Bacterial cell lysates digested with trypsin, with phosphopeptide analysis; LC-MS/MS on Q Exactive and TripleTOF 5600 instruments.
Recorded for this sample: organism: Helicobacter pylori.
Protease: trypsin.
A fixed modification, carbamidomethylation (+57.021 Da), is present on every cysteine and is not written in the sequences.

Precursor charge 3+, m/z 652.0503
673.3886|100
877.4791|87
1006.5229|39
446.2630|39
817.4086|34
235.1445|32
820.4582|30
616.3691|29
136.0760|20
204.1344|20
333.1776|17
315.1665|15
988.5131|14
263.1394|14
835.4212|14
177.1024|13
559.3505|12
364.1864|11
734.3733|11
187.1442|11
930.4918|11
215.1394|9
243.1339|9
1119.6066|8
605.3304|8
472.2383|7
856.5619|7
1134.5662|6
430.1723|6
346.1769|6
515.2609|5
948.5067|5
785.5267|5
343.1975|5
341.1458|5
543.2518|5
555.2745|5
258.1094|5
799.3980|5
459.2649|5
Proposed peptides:
#1 AKLEDLSNNIAILIGTLR [0.60]
Fragment annotation:
- y5, 559.3505
- y8, 856.5619
- y7, 785.5267
Apparently also in the isolation window: YVTLQETLEGFGGILEGK/3 at m/z 652.01, with y2 204.1344, b2 263.1394, y3 333.1776, b3 364.1864, y4 446.2630, b5 605.3304, y6 616.3691, y7 673.3886, b6 734.3733, y8 820.4582, b7 835.4212, y9 877.4791, b8 948.5067, y10 1006.5229, y11 1119.6066, b10 1134.5662